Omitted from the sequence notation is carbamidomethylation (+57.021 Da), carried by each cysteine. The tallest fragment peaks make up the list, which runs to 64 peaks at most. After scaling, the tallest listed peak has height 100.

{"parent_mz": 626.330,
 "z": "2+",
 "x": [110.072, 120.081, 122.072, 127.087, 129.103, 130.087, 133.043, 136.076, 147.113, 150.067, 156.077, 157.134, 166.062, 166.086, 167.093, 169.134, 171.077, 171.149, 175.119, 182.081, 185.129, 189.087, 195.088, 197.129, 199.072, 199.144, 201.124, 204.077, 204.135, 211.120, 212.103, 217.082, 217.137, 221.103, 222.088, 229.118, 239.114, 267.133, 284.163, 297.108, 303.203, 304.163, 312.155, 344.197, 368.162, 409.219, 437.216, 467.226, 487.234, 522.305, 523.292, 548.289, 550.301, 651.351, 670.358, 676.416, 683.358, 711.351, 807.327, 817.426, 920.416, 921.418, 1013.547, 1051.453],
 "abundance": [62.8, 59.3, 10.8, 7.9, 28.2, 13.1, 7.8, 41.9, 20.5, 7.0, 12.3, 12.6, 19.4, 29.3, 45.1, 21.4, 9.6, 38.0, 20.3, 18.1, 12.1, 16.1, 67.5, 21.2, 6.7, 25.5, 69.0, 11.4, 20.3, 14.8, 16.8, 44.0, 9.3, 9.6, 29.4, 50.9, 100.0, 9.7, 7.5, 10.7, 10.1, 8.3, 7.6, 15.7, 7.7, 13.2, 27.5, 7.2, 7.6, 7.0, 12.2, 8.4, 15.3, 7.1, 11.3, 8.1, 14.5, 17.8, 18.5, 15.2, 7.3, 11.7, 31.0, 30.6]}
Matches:
  THPVFFGYVGK, probability 0.99
Molecular formula: C62H86N14O14
Calculated mass: 1250.6448 Da
Bond coverage: 7 of 10
Measured neutral mass: 1250.645 Da
Termini: one end was not made by the enzyme
Residues the ladder does not order: T1-H2, P3-V4, G7-Y8
Marked peaks: 147.113: y1 | 204.135: y2 | 303.203: y3 | 523.292: y5 | 670.358: y6 | 817.426: y7 | 409.219: y7²⁺ | 1013.547: y9 | 239.114: b2 | 129.103: y1-H2O | 130.087: y1-NH3 | 221.103: b2-H2O | 211.120: a2 | 344.197: int. PVF | 368.162: int. FGY | 548.289: int. PVFFG | 711.351: int. PVFFGY | 110.072: immonium H | 120.081: immonium F | 136.076: immonium Y

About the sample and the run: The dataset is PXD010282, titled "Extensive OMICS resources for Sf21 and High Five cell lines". Organisms in this study: Spodoptera frugiperda and Trichoplusia ni. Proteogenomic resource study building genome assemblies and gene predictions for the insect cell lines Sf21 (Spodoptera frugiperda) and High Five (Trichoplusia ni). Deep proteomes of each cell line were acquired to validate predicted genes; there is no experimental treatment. Conditions of this sample: strain: Sf21; material: cells; extract: tryptic peptides, high pH reversed-phase prefractionated; method: MaxQuant Andromeda peak list, HCD FTMS. The protease here was trypsin. The software merged each recognised isotope cluster into one peak at charge 1.